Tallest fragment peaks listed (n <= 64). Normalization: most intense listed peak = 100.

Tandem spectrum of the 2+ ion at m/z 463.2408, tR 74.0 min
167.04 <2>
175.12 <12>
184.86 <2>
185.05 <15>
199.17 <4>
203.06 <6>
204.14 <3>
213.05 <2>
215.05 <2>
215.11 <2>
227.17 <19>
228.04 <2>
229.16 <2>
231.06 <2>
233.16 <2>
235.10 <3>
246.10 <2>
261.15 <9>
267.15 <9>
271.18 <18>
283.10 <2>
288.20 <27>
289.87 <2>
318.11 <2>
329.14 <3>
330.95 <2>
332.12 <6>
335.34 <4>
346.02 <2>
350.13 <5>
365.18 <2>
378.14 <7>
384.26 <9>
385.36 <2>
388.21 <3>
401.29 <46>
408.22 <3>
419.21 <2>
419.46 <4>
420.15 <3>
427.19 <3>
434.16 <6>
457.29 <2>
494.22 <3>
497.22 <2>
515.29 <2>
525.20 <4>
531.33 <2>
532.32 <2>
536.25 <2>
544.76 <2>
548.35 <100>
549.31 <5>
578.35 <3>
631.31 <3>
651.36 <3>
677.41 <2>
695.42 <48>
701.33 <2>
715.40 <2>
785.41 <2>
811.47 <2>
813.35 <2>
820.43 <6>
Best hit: DDFFLLR (near certain)
Mods: none
Elemental formula: C44H64N10O12
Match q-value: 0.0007
Protein match: SEC14-like lipid binding 4 (Sec14l4, D3ZUU8)
Taxon: Rattus norvegicus
Cleavage: one end was not made by the enzyme
Fragment annotation: y1 175.12, a2 203.06, b2-H2O 213.05, b2 231.06, y2-NH3 271.18, y2 288.20, a3 350.13, y3-NH3 384.26, y3 401.29, b4 525.20, y4-NH3 531.33, y4 548.35, y5 695.42

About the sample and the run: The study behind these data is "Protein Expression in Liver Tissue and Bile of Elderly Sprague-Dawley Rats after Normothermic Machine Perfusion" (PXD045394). Material from Rattus norvegicus was analysed. Experimental condition: strain: Sprague-Dawley; material: liver tissue. Digestion was done with trypsin. The mass spectrometer used for acquisition was impact II.